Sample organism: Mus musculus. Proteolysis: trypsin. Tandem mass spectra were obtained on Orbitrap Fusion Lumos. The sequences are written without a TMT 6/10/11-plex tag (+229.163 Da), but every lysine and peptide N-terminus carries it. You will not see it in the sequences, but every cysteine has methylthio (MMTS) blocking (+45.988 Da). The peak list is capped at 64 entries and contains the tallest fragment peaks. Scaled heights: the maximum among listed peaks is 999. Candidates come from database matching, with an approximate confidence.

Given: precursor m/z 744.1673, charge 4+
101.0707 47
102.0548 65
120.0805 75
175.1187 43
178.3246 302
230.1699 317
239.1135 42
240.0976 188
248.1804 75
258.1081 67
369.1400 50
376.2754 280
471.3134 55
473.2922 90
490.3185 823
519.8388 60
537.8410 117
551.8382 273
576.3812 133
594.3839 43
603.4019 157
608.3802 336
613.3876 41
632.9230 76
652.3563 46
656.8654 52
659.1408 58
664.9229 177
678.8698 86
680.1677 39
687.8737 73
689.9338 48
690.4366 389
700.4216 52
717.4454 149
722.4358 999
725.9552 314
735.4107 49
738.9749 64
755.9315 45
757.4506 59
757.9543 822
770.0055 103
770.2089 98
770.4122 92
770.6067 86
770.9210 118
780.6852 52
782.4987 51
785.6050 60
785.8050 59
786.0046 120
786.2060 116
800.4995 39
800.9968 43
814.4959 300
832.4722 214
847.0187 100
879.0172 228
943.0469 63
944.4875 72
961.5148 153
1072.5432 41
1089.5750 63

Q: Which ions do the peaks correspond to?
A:
* 376.2754 = y1 +K
* 490.3185 = y2 +N
* 603.4019 = y3 +I
* 717.4454 = y4 +N
* 832.4722 = y5 +D
* 961.5148 = y6 +E
* 1089.5750 = y7 +Q
* 551.8382 = b6++
* 608.3802 = b7++ +I
* 664.9229 = b8++ +L
* 722.4358 = b9++ +D
* 757.9543 = b10++ +A
* 814.4959 = b11++ +L
* 879.0172 = b12++ +E
* 943.0469 = b13++ +Q
* 473.2922 = y2-NH3
* 700.4216 = y4-NH3
* 944.4875 = y6-NH3
* 1072.5432 = y7-NH3
* 240.0976 = int EQ-H2O
* 258.1081 = int EQ
* 101.0707 = immonium Q
* 102.0548 = immonium E
* 230.1699 = whole tag

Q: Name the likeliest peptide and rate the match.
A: {"KTPM(ox)GIILDALEQQEDNINK": "confident, 99%"}

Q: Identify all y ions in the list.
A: y1, y2, y3, y4, y5, y6 and y7.

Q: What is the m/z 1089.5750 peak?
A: m/z 1089.5750 is labelled y7, which refers to the last 7 residues (QEDNINK), charge 1+.

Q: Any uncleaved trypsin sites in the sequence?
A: Missed after K1; count 1.